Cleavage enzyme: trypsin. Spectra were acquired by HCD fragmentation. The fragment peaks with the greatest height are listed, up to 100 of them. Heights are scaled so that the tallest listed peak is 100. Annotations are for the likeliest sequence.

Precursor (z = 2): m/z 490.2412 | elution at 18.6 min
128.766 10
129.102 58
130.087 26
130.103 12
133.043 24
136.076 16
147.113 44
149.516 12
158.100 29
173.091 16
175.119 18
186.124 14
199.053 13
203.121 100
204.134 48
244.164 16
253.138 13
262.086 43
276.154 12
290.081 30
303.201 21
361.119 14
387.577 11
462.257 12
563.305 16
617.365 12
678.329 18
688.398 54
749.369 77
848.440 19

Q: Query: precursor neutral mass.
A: 978.468 Da, the result of (m/z minus 1.00728) times 2.

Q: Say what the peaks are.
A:
- 129.102: y(1)-18
- 130.087: y(1)-17
- 147.113: y(1)
- 203.121: a(2)
- 462.257: y(4)
- 563.305: y(5)
- 678.329: y(6)
- 749.369: y(7)
- 848.440: y(8)

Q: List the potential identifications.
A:
* MVADTSEVK (confidence 99%)

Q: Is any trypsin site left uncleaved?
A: It has none.

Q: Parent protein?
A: Putative nucleotidyltransferase MAB21L1 (MAB21L1, Q13394, Homo sapiens), residues 151 to 159.

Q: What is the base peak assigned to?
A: m/z 203.121 = a(2); the first 2 residues (MV), charge 1+, minus CO.

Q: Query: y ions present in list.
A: y1, y4, y5, y6, y7 and y8.